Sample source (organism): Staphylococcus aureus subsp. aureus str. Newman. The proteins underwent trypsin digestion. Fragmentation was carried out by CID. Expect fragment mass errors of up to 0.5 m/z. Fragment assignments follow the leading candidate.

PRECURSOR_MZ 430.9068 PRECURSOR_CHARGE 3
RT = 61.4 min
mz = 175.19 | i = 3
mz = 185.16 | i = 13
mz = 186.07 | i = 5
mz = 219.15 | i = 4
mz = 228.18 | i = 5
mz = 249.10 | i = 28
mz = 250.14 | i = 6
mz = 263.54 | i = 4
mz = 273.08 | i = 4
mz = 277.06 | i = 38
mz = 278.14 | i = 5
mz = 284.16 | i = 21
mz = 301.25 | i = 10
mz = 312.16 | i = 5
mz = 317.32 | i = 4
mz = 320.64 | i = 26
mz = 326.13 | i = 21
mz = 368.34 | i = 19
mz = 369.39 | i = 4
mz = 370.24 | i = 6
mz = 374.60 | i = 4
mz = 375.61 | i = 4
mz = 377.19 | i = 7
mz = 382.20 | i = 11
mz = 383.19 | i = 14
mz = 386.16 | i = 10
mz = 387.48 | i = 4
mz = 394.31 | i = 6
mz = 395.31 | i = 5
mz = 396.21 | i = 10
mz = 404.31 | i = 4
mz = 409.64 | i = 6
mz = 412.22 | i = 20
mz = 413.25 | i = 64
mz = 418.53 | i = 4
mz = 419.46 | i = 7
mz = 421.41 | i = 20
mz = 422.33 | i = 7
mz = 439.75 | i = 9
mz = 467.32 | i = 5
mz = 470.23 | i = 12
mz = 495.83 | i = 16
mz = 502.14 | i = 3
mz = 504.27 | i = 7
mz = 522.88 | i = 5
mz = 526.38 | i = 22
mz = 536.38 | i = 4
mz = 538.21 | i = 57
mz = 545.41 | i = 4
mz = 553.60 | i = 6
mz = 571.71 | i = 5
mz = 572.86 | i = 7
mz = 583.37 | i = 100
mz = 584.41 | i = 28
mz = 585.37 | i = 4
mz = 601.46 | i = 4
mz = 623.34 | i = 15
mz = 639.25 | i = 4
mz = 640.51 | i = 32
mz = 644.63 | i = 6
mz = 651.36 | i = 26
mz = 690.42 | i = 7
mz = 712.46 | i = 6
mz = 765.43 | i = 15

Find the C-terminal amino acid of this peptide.
Arginine, R.

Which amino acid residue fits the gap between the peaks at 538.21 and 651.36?
A residue mass of 113.08, that of leucine or isoleucine (L/I), matches the observed gap of 113.15.

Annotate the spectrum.
185.16 (y1+ +R[+10.0083]), 284.16 (y2+ +V), 413.25 (y3+ +E), 526.38 (y4+ +L), 640.51 (y5+ +N), 320.64 (y5++), 467.32 (b4+), 538.21 (b5+ +A), 651.36 (b6+ +L), 326.13 (b6++), 765.43 (b7+ +N), 383.19 (b7++), 439.75 (b8++ +L), 504.27 (b9++ +E), 396.21 (y3-NH3+), 368.34 (y6-H2O++), 623.34 (y5-NH3+ or a6+)

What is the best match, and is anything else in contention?
HISEALNLEVR[+10.0083] [99%]